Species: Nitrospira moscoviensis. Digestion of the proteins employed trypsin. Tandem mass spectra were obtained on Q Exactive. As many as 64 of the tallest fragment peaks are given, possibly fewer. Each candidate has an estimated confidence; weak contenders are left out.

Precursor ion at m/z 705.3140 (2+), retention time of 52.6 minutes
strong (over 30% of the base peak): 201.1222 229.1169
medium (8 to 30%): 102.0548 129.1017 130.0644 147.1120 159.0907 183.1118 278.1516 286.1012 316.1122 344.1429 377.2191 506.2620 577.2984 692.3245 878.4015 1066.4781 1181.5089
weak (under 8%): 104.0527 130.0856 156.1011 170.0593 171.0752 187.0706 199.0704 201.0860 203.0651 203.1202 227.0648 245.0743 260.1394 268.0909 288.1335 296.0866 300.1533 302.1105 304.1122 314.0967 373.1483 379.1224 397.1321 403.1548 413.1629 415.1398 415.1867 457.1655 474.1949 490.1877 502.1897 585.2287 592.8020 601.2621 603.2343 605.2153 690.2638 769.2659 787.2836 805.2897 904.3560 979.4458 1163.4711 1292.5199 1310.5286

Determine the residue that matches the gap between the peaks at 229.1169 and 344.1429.
A residue mass of 115.0269, that of aspartate (D), matches the observed gap of 115.0260.

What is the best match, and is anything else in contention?
VEDSTWDAEVMK
Confidence: confident

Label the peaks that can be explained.
imm. E 102.0548, imm. M 104.0527, y1-H2O 129.1017, y1-NH3 130.0856, y1 147.1120, imm. W 159.0907, internal DA 187.0706, internal AE 201.0860, a2 201.1222, internal DS 203.0651, internal ED-H2O 227.0648, b2 229.1169, internal ED 245.0743, y2-H2O 260.1394, y2 278.1516, internal DST-H2O 286.1012, internal TW 288.1335, internal AEV 300.1533, internal WD 302.1105, internal DST 304.1122, internal DAE 316.1122, b3 344.1429, internal WDA 373.1483, y3 377.2191, b4-H2O 413.1629, internal TWDA 474.1949, internal DSTW 490.1877, internal WDAE 502.1897, y4 506.2620, y5 577.2984, y6 692.3245, y7 878.4015, b8 904.3560, y8 979.4458, y9 1066.4781, y10 1181.5089

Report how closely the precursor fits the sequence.
Taking 705.3163 as the calculated m/z, the error equals -3.3 ppm.

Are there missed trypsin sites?
No site was missed.